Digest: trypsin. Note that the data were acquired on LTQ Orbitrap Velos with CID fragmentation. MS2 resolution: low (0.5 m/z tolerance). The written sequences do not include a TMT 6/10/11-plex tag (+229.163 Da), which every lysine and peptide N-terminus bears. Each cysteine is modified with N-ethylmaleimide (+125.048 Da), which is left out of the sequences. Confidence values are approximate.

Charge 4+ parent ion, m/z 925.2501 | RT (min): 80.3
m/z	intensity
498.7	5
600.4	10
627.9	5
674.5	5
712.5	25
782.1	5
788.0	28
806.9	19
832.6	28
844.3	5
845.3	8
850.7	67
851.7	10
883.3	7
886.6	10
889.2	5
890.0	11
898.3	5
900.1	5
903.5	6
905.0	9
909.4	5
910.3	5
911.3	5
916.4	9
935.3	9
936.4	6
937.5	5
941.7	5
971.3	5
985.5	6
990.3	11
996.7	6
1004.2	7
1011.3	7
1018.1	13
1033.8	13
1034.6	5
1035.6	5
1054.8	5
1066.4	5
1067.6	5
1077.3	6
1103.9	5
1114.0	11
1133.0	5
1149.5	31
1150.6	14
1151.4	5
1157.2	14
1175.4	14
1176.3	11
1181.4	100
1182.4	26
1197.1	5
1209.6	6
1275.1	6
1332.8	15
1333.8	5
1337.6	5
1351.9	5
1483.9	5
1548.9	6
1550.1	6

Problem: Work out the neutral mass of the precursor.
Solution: 3696.971 Da [(m/z − 1.00728) × 4].

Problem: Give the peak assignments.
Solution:
498.7 → y6²⁺
832.6 → y12²⁺
712.5 → y14³⁺
1181.4 → y16²⁺
788.0 → y16³⁺
1209.6 → y17²⁺
806.9 → y17³⁺
1275.1 → y18²⁺
850.7 → y18³⁺
1332.8 → y19²⁺
1033.8 → y23³⁺
600.4 → b3
935.3 → b6
1149.5 → b8
1337.6 → b10
1018.1 → b14²⁺
1066.4 → b15²⁺
1483.9 → b22²⁺
1175.4 → b25³⁺
1114.0 → b16-H2O²⁺
936.4 → b6 M+1
1150.6 → b8 M+1

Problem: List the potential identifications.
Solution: LQEMGFVDMGPENKPLSLQETYEAKR
Conf.: very strong, 99%
Not ruled out: none

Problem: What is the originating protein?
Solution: Septin-10 (Septin10, Q8C650), residues 300 to 325.

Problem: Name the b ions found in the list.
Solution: b3, b6, b8, b10, b14, b15, b22 and b25.

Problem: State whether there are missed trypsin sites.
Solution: Count: 1. Location: after K25.

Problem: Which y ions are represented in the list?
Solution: y6, y12, y14, y16, y17, y18, y19 and y23.